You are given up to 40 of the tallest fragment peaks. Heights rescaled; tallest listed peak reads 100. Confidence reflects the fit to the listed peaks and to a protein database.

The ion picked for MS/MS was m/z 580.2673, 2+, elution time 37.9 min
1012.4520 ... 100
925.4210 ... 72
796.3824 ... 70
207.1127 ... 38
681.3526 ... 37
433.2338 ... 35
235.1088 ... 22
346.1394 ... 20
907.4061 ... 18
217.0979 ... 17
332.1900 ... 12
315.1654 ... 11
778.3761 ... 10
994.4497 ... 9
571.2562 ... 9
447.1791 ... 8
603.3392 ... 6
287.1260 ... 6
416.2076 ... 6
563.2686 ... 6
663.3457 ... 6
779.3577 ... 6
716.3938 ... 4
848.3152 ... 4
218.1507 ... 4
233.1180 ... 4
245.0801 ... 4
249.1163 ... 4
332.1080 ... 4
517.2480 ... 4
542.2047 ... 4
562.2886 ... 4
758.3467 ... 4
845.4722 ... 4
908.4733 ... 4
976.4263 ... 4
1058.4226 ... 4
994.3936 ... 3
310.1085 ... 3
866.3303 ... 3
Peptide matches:
  FSEDTFTNAK (99%)
Modified residues: none
Calculated mass: 1158.5193 Da
Share of listed intensity explained: 86%
Bonds covered: 7 of 9
Measured neutral mass: 1158.520 Da
Order taken from the database: T5-F6, A9-K10
Peak labels:
1012.4520 ... 100 "y9"
925.4210 ... 72 "y8"
796.3824 ... 70 "y7"
207.1127 ... 38 "a2"
681.3526 ... 37 "y6"
433.2338 ... 35 "y4"
235.1088 ... 22 "b2"
346.1394 ... 20 "b3-H2O"
907.4061 ... 18 "y8-H2O"
217.0979 ... 17 "b2-H2O"
332.1900 ... 12 "y3"
315.1654 ... 11 "y3-NH3"
778.3761 ... 10 "y7-H2O"
994.4497 ... 9 "y9-H2O"
571.2562 ... 9 "precursor-H2O++"
447.1791 ... 8 "unknown"
603.3392 ... 6 "unknown"
287.1260 ... 6 "unknown"
416.2076 ... 6 "y4-NH3"
563.2686 ... 6 "y5-NH3"
663.3457 ... 6 "y6-H2O"
779.3577 ... 6 "y7-NH3"
716.3938 ... 4 "unknown"
848.3152 ... 4 "unknown"
218.1507 ... 4 "y2"
233.1180 ... 4 "unknown"
245.0801 ... 4 "unknown"
249.1163 ... 4 "unknown"
332.1080 ... 4 "int. SED"
517.2480 ... 4 "unknown"
542.2047 ... 4 "unknown"
562.2886 ... 4 "y5-H2O"
758.3467 ... 4 "unknown"
845.4722 ... 4 "unknown"
908.4733 ... 4 "unknown"
976.4263 ... 4 "unknown"
1058.4226 ... 4 "unknown"
994.3936 ... 3 "unknown"
310.1085 ... 3 "unknown"
866.3303 ... 3 "unknown"

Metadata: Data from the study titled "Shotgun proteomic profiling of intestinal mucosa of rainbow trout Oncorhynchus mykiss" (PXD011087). The biological material was derived from Oncorhynchus mykiss. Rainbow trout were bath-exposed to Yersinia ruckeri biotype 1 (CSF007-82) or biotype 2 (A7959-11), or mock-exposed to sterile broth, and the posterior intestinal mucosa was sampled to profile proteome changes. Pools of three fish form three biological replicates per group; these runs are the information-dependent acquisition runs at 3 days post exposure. Recorded for this sample: material: posterior intestinal mucosa; treatment: mock exposure (sterile tryptic soya broth); time: 3 days post exposure; extract: FASP tryptic digest. Proteolysis: trypsin. Instrument used: TripleTOF 5600.